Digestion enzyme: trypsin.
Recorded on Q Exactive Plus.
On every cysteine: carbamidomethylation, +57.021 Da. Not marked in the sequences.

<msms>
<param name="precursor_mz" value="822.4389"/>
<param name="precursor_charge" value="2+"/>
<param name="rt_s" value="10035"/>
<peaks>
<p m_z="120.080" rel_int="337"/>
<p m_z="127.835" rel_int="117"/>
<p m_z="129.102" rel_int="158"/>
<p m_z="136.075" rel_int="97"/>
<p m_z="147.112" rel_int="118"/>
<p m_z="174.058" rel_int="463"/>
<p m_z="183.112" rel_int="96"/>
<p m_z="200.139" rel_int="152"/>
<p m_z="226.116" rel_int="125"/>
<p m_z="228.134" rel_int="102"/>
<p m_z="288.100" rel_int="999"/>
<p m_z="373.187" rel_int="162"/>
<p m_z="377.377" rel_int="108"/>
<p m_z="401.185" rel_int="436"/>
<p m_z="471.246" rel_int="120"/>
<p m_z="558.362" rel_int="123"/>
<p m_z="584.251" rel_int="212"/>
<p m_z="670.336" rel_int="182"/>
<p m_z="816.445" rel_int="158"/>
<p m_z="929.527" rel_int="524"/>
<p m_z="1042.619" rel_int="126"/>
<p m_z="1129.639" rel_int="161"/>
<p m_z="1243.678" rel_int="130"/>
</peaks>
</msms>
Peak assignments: 147.11 -> y1 +K | 558.36 -> y5 | 816.45 -> y7 +EE | 929.53 -> y8 +I | 1042.62 -> y9 +I | 1129.64 -> y10 +S | 1243.68 -> y11 +N | 174.06 -> b1 +(ac)-M | 288.10 -> b2 +N | 401.19 -> b3 +I | 129.10 -> y1-H2O | 584.25 -> b5-H2O | 373.19 -> a3 | 200.14 -> int. NI-CO | 228.13 -> int. NI | 471.25 -> int. IEEV
Sequences that fit:
  (ac)-MNINSIIEEVQAIK (prob. 0.99)
Calculated monoisotopic mass: 1642.8600 Da
Intensity explained: 80%
Protein's organism: Plasmodium berghei
Observed mass: 1642.863 Da
Order not shown by the fragments: V10-I13